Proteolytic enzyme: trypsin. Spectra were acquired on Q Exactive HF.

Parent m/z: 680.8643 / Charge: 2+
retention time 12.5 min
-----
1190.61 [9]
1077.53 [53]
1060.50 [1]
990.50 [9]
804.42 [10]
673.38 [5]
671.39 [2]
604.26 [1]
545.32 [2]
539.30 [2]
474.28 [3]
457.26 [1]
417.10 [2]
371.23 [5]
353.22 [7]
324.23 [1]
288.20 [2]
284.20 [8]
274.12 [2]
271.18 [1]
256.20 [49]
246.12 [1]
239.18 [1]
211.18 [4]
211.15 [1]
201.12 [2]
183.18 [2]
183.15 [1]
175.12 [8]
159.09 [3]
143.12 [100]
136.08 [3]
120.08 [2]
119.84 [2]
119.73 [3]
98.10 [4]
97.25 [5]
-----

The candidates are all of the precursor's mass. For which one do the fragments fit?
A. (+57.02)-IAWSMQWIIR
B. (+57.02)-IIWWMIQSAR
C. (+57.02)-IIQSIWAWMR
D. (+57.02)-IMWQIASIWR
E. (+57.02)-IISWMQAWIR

Answer: E ((+57.02)-IISWMQAWIR). b and y ions matched to peaks: 3 for A, 4 for B, 4 for C, 3 for D and 11 for E.

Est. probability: 85%
Explained peaks:
mz,ion
143.12,a1+
1077.53,y8+
256.20,a2+
804.42,y6+
990.50,y7+
1190.61,y9+
284.20,b2+
175.12,y1+
353.22,b3-H2O+
673.38,y5+
371.23,b3+
159.09,immonium W
474.28,y3+
545.32,y4+
288.20,y2+
274.12,int. SW
201.12,int. IS
539.30,b4-H2O+
1060.50,y8-NH3+
457.26,y3-NH3+
271.18,y2-NH3+
246.12,int. SW-CO